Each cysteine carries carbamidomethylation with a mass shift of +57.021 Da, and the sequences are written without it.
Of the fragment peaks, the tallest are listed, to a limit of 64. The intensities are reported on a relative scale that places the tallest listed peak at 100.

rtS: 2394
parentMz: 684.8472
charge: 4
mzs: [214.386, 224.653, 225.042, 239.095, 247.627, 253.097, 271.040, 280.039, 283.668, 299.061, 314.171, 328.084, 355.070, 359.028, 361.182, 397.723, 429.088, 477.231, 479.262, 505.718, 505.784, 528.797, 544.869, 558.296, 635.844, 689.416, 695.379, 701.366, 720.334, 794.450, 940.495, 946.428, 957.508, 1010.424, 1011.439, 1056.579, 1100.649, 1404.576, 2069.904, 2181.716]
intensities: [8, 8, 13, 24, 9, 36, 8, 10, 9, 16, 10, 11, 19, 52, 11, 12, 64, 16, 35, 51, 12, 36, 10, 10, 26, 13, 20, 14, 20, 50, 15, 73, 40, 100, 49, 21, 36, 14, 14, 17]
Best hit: QERPLAVYVVDMVLLPEEM[Oxidation]FGER (strong)
Mods: oxidation on M19; Matched intensity: 54%; Order taken from the database: Q1-A6, V10-D11, V13-L15, P16-F20, G21-R23
Interpreted peaks:
  314.171 int(VVD)
  361.182 y3
  397.723 b7++
  477.231 int(YVVD)
  479.262 b8++
  505.718 y8++
  528.797 b9++
  635.844 b11++
  695.379 b6
  701.366 b12++
  720.334 y6-CH4SO
  794.450 b7
  940.495 b8-NH3
  946.428 y8-CH4SO
  957.508 b8
  1010.424 y8
  1056.579 b9

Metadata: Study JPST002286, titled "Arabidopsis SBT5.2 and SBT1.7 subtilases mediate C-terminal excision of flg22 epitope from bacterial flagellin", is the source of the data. Sample details: organism: Arabidopsis thaliana; strain: Columbia; material: native 2D gel piece of submerged culture medium; genotype: wild type; medium: B5 liquid medium with 1% sucrose; extract: in-gel Lys-C/trypsin digest. Digestion was done with trypsin. Note that the data were acquired on Q Exactive with HCD fragmentation.